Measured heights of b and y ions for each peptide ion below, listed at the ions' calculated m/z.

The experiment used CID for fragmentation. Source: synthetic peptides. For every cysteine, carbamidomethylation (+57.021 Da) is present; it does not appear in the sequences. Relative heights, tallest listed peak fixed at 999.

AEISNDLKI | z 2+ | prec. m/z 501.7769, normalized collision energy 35
m=201.0870 h=460 <b2>
m=260.1969 h=250 <y2>
m=314.1711 h=160 <b3>
m=373.2809 h=150 <y3>
m=401.2031 h=50 <b4>
m=401.7371 h=280 <y7++>
m=436.2296 h=190 <b8++>
m=466.2584 h=60 <y8++>
m=488.3079 h=50 <y4>
m=515.2460 h=10 <b5>
m=602.3508 h=110 <y5>
m=630.2729 h=100 <b6>
m=689.3828 h=629 <y6>
m=743.3570 h=310 <b7>
m=802.4669 h=999 <y7>
m=871.4520 h=420 <b8>

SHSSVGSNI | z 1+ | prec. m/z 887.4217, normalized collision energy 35
m=312.1302 h=130 <b3>
m=333.1768 h=40 <y3>
m=390.1983 h=70 <y4>
m=399.1623 h=80 <b4>
m=489.2667 h=190 <y5>
m=498.2307 h=679 <b5>
m=555.2521 h=350 <b6>
m=576.2988 h=390 <y6>
m=642.2842 h=589 <b7>
m=663.3308 h=569 <y7>
m=756.3271 h=999 <b8>
m=800.3897 h=100 <y8>

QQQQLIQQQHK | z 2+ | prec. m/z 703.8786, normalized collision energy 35
m=257.1244 h=130 <b2>
m=284.1717 h=100 <y2>
m=385.1830 h=100 <b3>
m=412.2303 h=120 <y3>
m=511.7907 h=40 <y8++>
m=513.2416 h=50 <b4>
m=540.2889 h=380 <y4>
m=575.8200 h=100 <y9++>
m=626.3256 h=90 <b5>
m=630.8258 h=230 <b10++>
m=639.8493 h=110 <y10++>
m=668.3475 h=999 <y5>
m=739.4097 h=130 <b6>
m=781.4315 h=529 <y6>
m=867.4683 h=80 <b7>
m=894.5156 h=370 <y7>
m=995.5269 h=60 <b8>
m=1022.5742 h=180 <y8>
m=1123.5854 h=60 <b9>
m=1150.6327 h=170 <y9>
m=1260.6444 h=50 <b10>